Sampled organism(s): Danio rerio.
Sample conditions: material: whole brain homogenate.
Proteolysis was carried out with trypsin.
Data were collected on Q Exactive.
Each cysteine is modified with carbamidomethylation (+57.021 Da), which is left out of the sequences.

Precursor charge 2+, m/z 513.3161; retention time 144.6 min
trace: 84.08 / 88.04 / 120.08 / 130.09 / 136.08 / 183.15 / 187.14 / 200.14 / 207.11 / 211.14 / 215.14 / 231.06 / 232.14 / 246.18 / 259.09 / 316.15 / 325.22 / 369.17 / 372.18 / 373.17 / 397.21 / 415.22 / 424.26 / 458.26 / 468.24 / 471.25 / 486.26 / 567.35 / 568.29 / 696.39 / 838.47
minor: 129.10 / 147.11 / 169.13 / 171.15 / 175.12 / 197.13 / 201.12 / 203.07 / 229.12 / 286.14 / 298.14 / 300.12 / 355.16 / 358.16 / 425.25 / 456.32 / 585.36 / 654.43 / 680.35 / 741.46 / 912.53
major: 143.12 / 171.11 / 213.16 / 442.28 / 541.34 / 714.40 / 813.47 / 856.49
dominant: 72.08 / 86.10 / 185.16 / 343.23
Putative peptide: LVVEELPVK - 99%
Molecular formula: C48H84N10O14
Calculated monoisotopic mass: 1024.6168 Da
Precursor error: +0.8 ppm
Bonds covered: 8 of 8
Protein: Titin isoform X1 (ttn.1, A0AC58GHJ4)
Position in protein: 5482-5490
Protein's organism: Danio rerio
Measured neutral mass: 1024.618 Da
Peak annotations: 147.11: y1 | 246.18: y2 | 343.23: y3 | 456.32: y4 | 585.36: y5 | 714.40: y6 | 813.47: y7 | 912.53: y8 | 213.16: b2 | 129.10: y1-H2O | 130.09: y1-NH3 | 325.22: y3-H2O | 567.35: y5-H2O | 696.39: y6-H2O | 185.16: a2 | 169.13: int(PV-CO) | 183.15: int(LP-CO) | 197.13: int(PV) | 201.12: int(VE-CO) | 211.14: int(LP) | 229.12: int(VE) | 259.09: int(EE) | 358.16: int(VEE) | 372.18: int(EEL) | 471.25: int(VEEL) | 72.08: immonium V | 84.08: immonium K-NH3 | 86.10: immonium L/I
Probably co-isolated: AVDSLVPIGR/2 at m/z 513.80, with 171.11: b2 | 175.12: y1 | 232.14: y2 | 286.14: b3 | 373.17: b4 | 442.28: y4 | 486.26: b5 | 541.34: y5 | 654.43: y6 | 741.46: y7 | 856.49: y8